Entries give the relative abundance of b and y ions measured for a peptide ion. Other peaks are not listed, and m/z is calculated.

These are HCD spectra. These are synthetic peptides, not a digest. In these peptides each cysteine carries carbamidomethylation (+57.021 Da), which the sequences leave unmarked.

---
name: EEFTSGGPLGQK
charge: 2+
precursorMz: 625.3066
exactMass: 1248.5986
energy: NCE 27
Mz: [991.521, 844.452, 743.405, 656.373, 599.351, 542.330, 507.209, 496.264, 445.277, 422.730, 406.161, 372.206, 332.193, 275.171, 259.092, 147.113]
intensity: [390, 599, 999, 729, 200, 130, 40, 140, 20, 80, 110, 20, 250, 40, 519, 90]
assignment: ["y_10", "y_9", "y_8", "y_7", "y_6", "y_5", "b_4", "y_10(2+)", "y_4", "y_9(2+)", "b_3", "y_8(2+)", "y_3", "y_2", "b_2", "y_1"]

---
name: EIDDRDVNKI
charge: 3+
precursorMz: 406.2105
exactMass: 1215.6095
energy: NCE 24
Mz: [843.384, 588.335, 544.291, 487.749, 473.308, 430.235, 422.196, 374.240, 372.722, 260.197, 132.102]
intensity: [30, 20, 80, 999, 20, 240, 20, 70, 60, 30, 60]
assignment: ["b_7", "y_5", "y_9(2+)", "y_8(2+)", "y_4", "y_7(2+)", "b_7(2+)", "y_3", "y_6(2+)", "y_2", "y_1"]

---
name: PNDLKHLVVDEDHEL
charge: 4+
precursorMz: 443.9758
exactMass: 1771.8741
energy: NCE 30
Mz: [917.520, 856.368, 818.452, 757.300, 705.368, 688.346, 642.273, 568.309, 566.311, 513.230, 508.798, 504.920, 459.264, 440.214, 409.730, 398.203, 377.877, 353.188, 327.130, 306.512, 212.103, 132.102]
intensity: [30, 170, 40, 519, 40, 70, 200, 40, 120, 330, 100, 20, 809, 70, 999, 190, 90, 250, 450, 40, 170, 270]
assignment: ["b_8", "y_7", "b_7", "y_6", "b_6", "b_12(2+)", "y_5", "b_5", "b_10(2+)", "y_4", "b_9(2+)", "b_13(3+)", "b_8(2+)", "b_4", "b_7(2+)", "y_3", "b_10(3+)", "b_6(2+)", "b_3", "b_8(3+)", "b_2", "y_1"]

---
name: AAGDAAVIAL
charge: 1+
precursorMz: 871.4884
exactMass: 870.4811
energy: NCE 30
Mz: [740.394, 669.357, 556.273, 457.204, 415.292, 386.167, 316.223, 315.130, 203.139, 200.103, 143.081]
intensity: [70, 250, 879, 999, 20, 500, 20, 470, 40, 10, 50]
assignment: ["b_9", "b_8", "b_7", "b_6", "y_4", "b_5", "y_3", "b_4", "y_2", "b_3", "b_2"]

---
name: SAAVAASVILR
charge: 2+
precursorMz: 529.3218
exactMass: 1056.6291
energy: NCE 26
Mz: [899.567, 828.530, 729.462, 658.425, 657.357, 587.388, 558.288, 500.355, 471.256, 450.287, 414.769, 401.287, 400.219, 329.182, 288.203, 230.114, 175.119, 159.076]
intensity: [160, 250, 999, 470, 10, 440, 40, 190, 70, 30, 30, 140, 130, 220, 40, 500, 40, 190]
assignment: ["y_9", "y_8", "y_7", "y_6", "b_8", "y_5", "b_7", "y_4", "b_6", "y_9(2+)", "y_8(2+)", "y_3", "b_5", "b_4", "y_2", "b_3", "y_1", "b_2"]

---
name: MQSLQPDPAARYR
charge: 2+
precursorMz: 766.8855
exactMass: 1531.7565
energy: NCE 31
Mz: [1358.652, 1273.665, 1073.549, 945.490, 800.361, 733.410, 637.336, 588.281, 537.278, 473.249, 460.222, 367.209, 347.138, 338.182, 260.106, 175.119]
intensity: [20, 10, 20, 140, 100, 999, 50, 200, 10, 50, 70, 390, 130, 10, 180, 50]
assignment: ["b_12", "y_11", "y_9", "y_8", "b_7", "y_6", "y_11(2+)", "b_5", "y_9(2+)", "y_8(2+)", "b_4", "y_6(2+)", "b_3", "y_2", "b_2", "y_1"]

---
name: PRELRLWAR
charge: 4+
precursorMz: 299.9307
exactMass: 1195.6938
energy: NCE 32
Mz: [652.389, 545.319, 496.288, 476.280, 472.277, 432.235, 407.756, 383.204, 367.221, 351.214, 341.535, 326.698, 272.173, 254.161, 246.156, 218.134, 216.621, 192.106, 175.119, 127.584]
intensity: [30, 210, 80, 10, 340, 400, 370, 130, 949, 190, 20, 669, 40, 260, 999, 60, 10, 30, 559, 30]
assignment: ["b_5", "y_4", "b_4", "b_7(2+)", "y_7(2+)", "y_3", "y_6(2+)", "b_3", "y_8(3+)", "y_5(2+)", "b_8(3+)", "b_5(2+)", "y_6(3+)", "b_2", "y_2", "b_5(3+)", "y_3(2+)", "b_3(2+)", "y_1", "b_2(2+)"]

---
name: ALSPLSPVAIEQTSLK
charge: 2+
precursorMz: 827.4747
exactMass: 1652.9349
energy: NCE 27
Mz: [1469.821, 1382.789, 1285.736, 1172.652, 1085.620, 988.567, 949.572, 889.499, 836.488, 818.462, 765.451, 735.414, 705.378, 691.898, 586.830, 576.335, 569.329, 543.314, 482.297, 448.277, 369.213, 347.229, 272.160, 185.128, 147.113]
intensity: [50, 160, 80, 430, 999, 40, 10, 130, 10, 160, 20, 430, 100, 889, 140, 40, 140, 100, 50, 30, 40, 20, 90, 110, 20]
assignment: ["y_14", "y_13", "y_12", "y_11", "y_10", "y_9", "b_10", "y_8", "b_9", "y_7", "b_8", "y_14(2+)", "y_6", "y_13(2+)", "y_11(2+)", "y_5", "b_6", "y_10(2+)", "b_5", "y_4", "b_4", "y_3", "b_3", "b_2", "y_1"]

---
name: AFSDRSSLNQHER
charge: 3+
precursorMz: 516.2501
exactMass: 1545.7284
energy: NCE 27
Mz: [864.421, 751.337, 738.353, 686.816, 683.322, 664.819, 621.303, 569.279, 563.789, 441.220, 342.165, 304.162, 219.113, 175.119]
intensity: [33, 33, 166, 33, 67, 999, 67, 67, 67, 100, 67, 33, 100, 67]
assignment: ["b_8", "b_7", "y_12(2+)", "b_12(2+)", "y_5", "y_11(2+)", "y_10(2+)", "y_4", "y_9(2+)", "y_3", "y_5(2+)", "y_2", "b_2", "y_1"]

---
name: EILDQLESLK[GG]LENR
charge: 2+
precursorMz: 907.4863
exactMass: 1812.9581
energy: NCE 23
Mz: [1525.811, 1458.755, 1396.768, 1343.728, 1283.684, 1215.669, 1102.585, 1041.546, 973.543, 928.462, 886.510, 842.965, 841.430, 786.423, 773.426, 729.881, 712.388, 672.367, 608.338, 599.304, 531.289, 471.245, 418.204, 356.218, 289.162, 243.134, 175.119]
intensity: [110, 210, 120, 160, 270, 470, 999, 180, 849, 170, 300, 70, 340, 779, 729, 400, 380, 170, 40, 400, 779, 160, 420, 50, 260, 210, 130]
assignment: ["b_12", "y_11", "b_11", "y_10", "b_10", "y_9", "y_8", "b_9", "y_7", "b_8", "y_6", "y_13(2+)", "b_7", "y_12(2+)", "y_5", "y_11(2+)", "b_6", "y_10(2+)", "y_9(2+)", "b_5", "y_4", "b_4", "y_3", "b_3", "y_2", "b_2", "y_1"]

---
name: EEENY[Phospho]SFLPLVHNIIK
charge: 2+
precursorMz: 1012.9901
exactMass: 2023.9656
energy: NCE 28
Mz: [1523.802, 1280.772, 1193.740, 1092.392, 1046.672, 979.308, 933.588, 883.948, 836.535, 832.240, 819.426, 745.208, 723.451, 624.383, 502.178, 487.324, 388.135, 373.281, 260.197, 259.092, 147.113]
intensity: [30, 180, 90, 80, 190, 40, 999, 30, 30, 30, 30, 70, 100, 210, 10, 80, 30, 10, 80, 30, 60]
assignment: ["y_12", "y_11", "y_10", "b_8", "y_9", "b_7", "y_8", "y_14(2+)", "y_7", "b_6", "y_13(2+)", "b_5", "y_6", "y_5", "b_4", "y_4", "b_3", "y_3", "y_2", "b_2", "y_1"]

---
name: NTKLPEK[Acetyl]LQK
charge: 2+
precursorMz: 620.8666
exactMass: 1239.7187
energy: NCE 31
Mz: [1094.620, 1025.635, 966.562, 897.540, 853.478, 784.456, 687.404, 563.845, 558.361, 513.321, 457.277, 449.274, 427.243, 392.732, 388.255, 344.193, 275.171, 216.098, 147.113]
intensity: [10, 120, 20, 370, 30, 999, 30, 50, 80, 110, 240, 10, 20, 40, 40, 80, 30, 90, 40]
assignment: ["b_9", "y_8", "b_8", "y_7", "b_7", "y_6", "y_5", "y_9(2+)", "y_4", "y_8(2+)", "b_4", "y_7(2+)", "b_7(2+)", "y_6(2+)", "y_3", "b_3", "y_2", "b_2", "y_1"]

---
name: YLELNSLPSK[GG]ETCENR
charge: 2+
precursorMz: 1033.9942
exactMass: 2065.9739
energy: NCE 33
Mz: [1661.791, 1548.707, 1434.664, 1347.632, 1234.548, 1137.495, 1050.463, 808.325, 720.356, 679.283, 617.778, 578.235, 519.281, 406.197, 289.162, 277.155, 175.119]
intensity: [20, 100, 140, 100, 999, 60, 40, 60, 30, 70, 80, 30, 20, 170, 40, 150, 30]
assignment: ["y_13", "y_12", "y_11", "y_10", "y_9", "y_8", "y_7", "y_6", "b_6", "y_5", "y_9(2+)", "y_4", "b_4", "b_3", "y_2", "b_2", "y_1"]